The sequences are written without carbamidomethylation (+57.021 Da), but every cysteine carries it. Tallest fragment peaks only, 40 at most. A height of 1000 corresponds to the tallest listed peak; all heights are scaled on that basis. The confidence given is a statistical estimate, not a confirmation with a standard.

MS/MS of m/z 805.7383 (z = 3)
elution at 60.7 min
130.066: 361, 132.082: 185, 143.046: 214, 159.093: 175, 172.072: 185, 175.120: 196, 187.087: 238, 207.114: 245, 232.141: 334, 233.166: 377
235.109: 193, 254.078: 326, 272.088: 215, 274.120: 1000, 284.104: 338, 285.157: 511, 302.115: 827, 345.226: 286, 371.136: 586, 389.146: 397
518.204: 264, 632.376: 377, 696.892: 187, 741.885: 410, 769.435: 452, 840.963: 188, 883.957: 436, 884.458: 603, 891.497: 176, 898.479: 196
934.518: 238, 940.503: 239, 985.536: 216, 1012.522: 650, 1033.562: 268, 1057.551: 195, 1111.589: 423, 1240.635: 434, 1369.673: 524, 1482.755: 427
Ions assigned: 175.120 y1 | 232.141 y2 | 345.226 y3 | 632.376 y6 | 769.435 y7 | 898.479 y8 | 1012.522 y9 | 1111.589 y10 | 1240.635 y11 | 1369.673 y12 | 1482.755 y13 | 741.885 y13^2+ | 883.957 y16^2+ | 940.503 y17^2+ | 1057.551 y19^2+ | 302.115 b2 | 389.146 b3 | 284.104 b2-H2O | 371.136 b3-H2O | 518.204 b4-H2O | 274.120 a2 | 172.072 internal GN | 207.114 internal SF-CO | 235.109 internal SF | 285.157 internal LGN | 159.093 imm W | 884.458 y16^2+ iso1
Top candidate: DWSFLGNILEEVNEHSTVIGR - 0.99
Modifications: none; Chemical formula: C107H163N29O35; Matched intensity: 77%; Bonds covered: 15 of 20; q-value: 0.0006; Protein match: Gap junction alpha-8 protein (GJA8, P48165); Location: 3-23; Species: Homo sapiens; Measured neutral mass: 2414.193 Da; Residues whose order the peaks leave open: D1-W2, G6-I8, S16-V18

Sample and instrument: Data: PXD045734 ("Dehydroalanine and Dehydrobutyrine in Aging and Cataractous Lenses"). Sample from Homo sapiens. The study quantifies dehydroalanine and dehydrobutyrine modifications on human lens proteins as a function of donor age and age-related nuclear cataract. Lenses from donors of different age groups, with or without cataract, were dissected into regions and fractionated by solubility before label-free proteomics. Experimental condition: material: lens fiber cells; extract: urea-insoluble fraction; lens region: inner nucleus. Cleavage enzyme: trypsin. Setup: Q Exactive, HCD.